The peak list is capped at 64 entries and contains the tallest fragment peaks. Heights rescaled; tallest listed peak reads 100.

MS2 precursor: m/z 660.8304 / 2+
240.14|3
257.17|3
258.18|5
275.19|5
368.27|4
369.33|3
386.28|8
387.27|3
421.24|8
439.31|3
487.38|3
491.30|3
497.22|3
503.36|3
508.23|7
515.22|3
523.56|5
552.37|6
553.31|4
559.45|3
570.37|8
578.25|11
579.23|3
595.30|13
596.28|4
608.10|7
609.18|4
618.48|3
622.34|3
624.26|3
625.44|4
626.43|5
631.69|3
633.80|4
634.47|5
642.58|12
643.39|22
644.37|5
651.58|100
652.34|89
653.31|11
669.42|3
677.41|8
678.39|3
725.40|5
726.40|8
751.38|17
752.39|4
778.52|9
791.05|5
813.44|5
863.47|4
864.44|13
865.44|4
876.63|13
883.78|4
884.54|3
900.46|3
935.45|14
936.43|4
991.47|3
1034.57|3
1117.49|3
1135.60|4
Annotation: b4-H2O+ 368.27; b4+ 386.28; b4+ isotope 387.27; y4+ 421.24; b5-H2O+ 439.31; y5-NH3+ 491.30; y5+ 508.23; b6-H2O+ 552.37; b6+ 570.37; y6-NH3+ 578.25; y6-NH3+ isotope 579.23; y6+ 595.30; y6+ isotope 596.28; prec-H2O++ 651.58; b7+ 669.42; b8+ 726.40; y8+ 751.38; y8+ isotope 752.39; b9+ 813.44; y9+ 864.44; y9+ isotope 865.44; b10+ 900.46; y10+ 935.45; y10+ isotope 936.43; y11+ 1034.57; b12+ 1117.49; y12+ 1135.60
Sequence: GQTVALVGSSGC[Carbamidomethyl]GK
P(correct): 99%
Modified residues: carbamidomethylation on C12
Formula: C53H93N17O20S
Calculated mass: 1319.6503 Da

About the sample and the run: The sample originates from Magallana gigas. The sample: material: gill mitochondria; extract: phosphoprotein-enriched mitochondrial proteins. Cleavage enzyme: trypsin. Fragment masses are of low resolution, good to about 0.5 m/z.